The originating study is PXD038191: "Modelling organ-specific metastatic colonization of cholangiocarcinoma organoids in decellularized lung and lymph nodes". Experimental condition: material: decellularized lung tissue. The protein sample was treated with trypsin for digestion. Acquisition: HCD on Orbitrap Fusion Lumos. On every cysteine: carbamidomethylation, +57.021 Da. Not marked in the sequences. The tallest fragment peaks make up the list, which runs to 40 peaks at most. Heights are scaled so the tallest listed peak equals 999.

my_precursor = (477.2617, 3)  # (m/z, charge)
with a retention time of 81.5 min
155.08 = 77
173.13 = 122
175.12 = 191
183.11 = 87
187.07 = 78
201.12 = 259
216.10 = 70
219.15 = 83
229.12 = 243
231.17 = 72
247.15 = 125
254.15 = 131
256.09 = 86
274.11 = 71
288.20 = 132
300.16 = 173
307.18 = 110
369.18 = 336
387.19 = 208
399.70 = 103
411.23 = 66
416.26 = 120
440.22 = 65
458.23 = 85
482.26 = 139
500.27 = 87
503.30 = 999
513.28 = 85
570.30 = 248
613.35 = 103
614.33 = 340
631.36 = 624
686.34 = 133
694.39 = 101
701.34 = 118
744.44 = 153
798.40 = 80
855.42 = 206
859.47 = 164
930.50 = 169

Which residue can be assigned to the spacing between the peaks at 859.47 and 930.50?
The interval measures 71.03 and matches alanine (A), residue mass 71.04.

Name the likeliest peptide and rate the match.
LN[+0.9840]ASIADLQSQLR
Posterior probability: 95%
Close rivals: none found

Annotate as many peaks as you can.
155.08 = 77 ?
173.13 = 122 ?
175.12 = 191 y1
183.11 = 87 ?
187.07 = 78 int(N[+0.9840]A)
201.12 = 259 a2
216.10 = 70 int(QS)
219.15 = 83 ?
229.12 = 243 b2
231.17 = 72 ?
247.15 = 125 ?
254.15 = 131 ?
256.09 = 86 int(N[+0.9840]AS-H2O)
274.11 = 71 int(N[+0.9840]AS)
288.20 = 132 y2
300.16 = 173 b3
307.18 = 110 y5-H2O++
369.18 = 336 b4-H2O
387.19 = 208 b4
399.70 = 103 ?
411.23 = 66 ?
416.26 = 120 y3
440.22 = 65 ?
458.23 = 85 ?
482.26 = 139 b5-H2O
500.27 = 87 b5
503.30 = 999 y4
513.28 = 85 ?
570.30 = 248 ?
613.35 = 103 y5-H2O
614.33 = 340 y5-NH3
631.36 = 624 y5
686.34 = 133 b7
694.39 = 101 ?
701.34 = 118 ?
744.44 = 153 y6
798.40 = 80 ?
855.42 = 206 ?
859.47 = 164 y7
930.50 = 169 y8

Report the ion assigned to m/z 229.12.
The ion b2 gives the peak at m/z 229.12; it corresponds to the first 2 residues (LN), charge 1+.

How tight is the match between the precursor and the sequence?
Calculated m/z: 477.2597; error: +4.2 ppm.

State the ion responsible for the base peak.
The peak at m/z 503.30 belongs to y4, i.e. the last 4 residues (SQLR), charge 1+.